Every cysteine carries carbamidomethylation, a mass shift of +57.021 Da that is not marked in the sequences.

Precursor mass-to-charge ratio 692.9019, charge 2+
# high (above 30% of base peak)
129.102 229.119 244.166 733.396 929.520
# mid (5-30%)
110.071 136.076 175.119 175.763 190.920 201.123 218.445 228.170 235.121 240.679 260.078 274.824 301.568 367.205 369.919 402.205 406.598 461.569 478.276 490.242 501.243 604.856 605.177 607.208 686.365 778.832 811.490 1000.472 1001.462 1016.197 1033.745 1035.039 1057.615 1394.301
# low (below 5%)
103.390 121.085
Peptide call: VEVKPVPASPHPK [0.99]
Error: +1.3 ppm | Intensity explained: 61% | Cleavages seen: 6 of 12 | Precursor neutral mass: 1383.789 Da
Peak assignments: 244.166 y2+ +PK; 478.276 y4+ +PH; 733.396 y7+ +PAS; 367.205 y7++; 929.520 y9+ +PV; 1057.615 y10+ +K; 229.119 b2+ +VE; 129.102 y1-H2O+; 201.123 a2+; 228.170 int. VK; 235.121 int. PH; 490.242 int. PASPH; 110.071 Imm-H

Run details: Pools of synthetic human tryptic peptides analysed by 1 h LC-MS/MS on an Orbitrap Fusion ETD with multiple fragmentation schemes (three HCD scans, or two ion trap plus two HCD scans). Sample details: run type: standard. MS2 fragmentation method: HCD. Origin: chemical peptide synthesis.